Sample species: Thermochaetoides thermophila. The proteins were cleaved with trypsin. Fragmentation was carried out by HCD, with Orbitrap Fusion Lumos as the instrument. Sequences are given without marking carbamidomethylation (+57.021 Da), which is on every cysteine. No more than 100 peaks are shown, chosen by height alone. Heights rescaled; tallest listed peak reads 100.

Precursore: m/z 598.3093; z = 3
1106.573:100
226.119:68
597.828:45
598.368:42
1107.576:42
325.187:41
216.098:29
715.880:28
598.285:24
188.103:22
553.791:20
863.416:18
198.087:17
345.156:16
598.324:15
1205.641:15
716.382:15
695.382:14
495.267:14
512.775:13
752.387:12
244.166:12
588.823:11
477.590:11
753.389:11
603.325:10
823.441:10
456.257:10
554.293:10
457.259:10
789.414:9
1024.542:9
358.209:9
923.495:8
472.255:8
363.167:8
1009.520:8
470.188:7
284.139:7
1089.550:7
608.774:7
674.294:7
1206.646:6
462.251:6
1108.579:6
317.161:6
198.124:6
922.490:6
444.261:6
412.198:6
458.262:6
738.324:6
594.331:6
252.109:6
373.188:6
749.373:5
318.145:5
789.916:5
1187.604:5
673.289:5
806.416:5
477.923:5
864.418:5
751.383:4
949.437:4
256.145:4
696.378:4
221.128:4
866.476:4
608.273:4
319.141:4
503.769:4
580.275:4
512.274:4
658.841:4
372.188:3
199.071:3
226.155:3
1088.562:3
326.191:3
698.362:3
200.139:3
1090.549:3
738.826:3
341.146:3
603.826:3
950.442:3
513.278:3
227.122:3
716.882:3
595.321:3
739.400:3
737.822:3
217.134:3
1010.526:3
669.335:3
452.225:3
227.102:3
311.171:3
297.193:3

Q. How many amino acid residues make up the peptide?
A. Its length is 15 residues.

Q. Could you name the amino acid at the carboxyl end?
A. Lysine, symbol K.

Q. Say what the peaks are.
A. 244.166: y2, 358.209: y3, 495.267: y4, 594.331: y5, 695.382: y6, 823.441: y7, 1009.520: y8, 1106.573: y9, 553.791: y9^2, 1205.641: y10, 603.325: y10^2, 715.880: y12^2, 477.590: y12^3, 789.414: y13^2, 216.098: b2, 363.167: b3, 226.155: y2-H2O, 806.416: y7-NH3, 1088.562: y9-H2O, 1089.550: y9-NH3, 658.841: y11-NH3^2, 198.087: b2-H2O, 199.071: b2-NH3, 345.156: b3-H2O, 669.335: b6-H2O, 188.103: a2, 198.124: int(PQ-CO), 226.119: int(PQ), 252.109: int(HN), 256.145: int(PW-CO), 284.139: int(PW), 325.187: int(PQV), 373.188: int(FPQ), 412.198: int(PWQ), 452.225: int(TVHN), 472.255: int(FPQV), 749.373: int(PWQTVH), 227.122: int(PQ)+i, 326.191: int(PQV)+i, 477.923: y12^3+i, 554.293: y9^2+i, 603.826: y10^2+i, 716.382: y12^2+i, 716.882: y12^2+2i, 789.916: y13^2+i, 1010.526: y8+i, 1090.549: y9-NH3+i, 1107.576: y9+i, 1108.579: y9+2i, 1206.646: y10+i

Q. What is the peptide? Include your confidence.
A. NTFPQVPWQTVHNPK
Match probability: 99%